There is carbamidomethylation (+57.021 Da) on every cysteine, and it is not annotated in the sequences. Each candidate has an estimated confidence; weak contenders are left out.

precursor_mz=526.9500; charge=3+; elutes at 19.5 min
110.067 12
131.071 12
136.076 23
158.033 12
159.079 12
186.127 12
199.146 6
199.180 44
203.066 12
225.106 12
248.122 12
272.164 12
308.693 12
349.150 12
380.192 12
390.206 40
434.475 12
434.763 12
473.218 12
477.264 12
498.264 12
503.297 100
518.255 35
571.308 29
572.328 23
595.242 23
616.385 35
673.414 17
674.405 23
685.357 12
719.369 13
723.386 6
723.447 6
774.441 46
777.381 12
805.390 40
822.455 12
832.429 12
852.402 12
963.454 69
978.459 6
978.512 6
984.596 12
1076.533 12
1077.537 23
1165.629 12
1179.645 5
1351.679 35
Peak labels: {"390.206": "y3", "503.297": "y4", "616.385": "y5", "308.693": "y5++", "774.441": "y7", "984.596": "y9", "203.066": "b2", "595.242": "b6", "805.390": "b8", "963.454": "b10", "1076.533": "b11", "723.386": "y14-H2O++", "473.218": "b10-H2O++"}
Match: DSSPHAPITGILSQR - 90%
PTMs: none | Elemental formula: C67H111N21O23 | Explained intensity: 44% | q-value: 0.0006

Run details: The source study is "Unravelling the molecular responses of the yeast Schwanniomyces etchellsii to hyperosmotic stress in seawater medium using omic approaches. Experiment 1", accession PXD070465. Sample conditions: organism: Schwanniomyces etchellsii; strain: CECT 11406; material: yeast cells. Enzyme used for proteolysis: trypsin. The mass spectrometer was TripleTOF 6600+.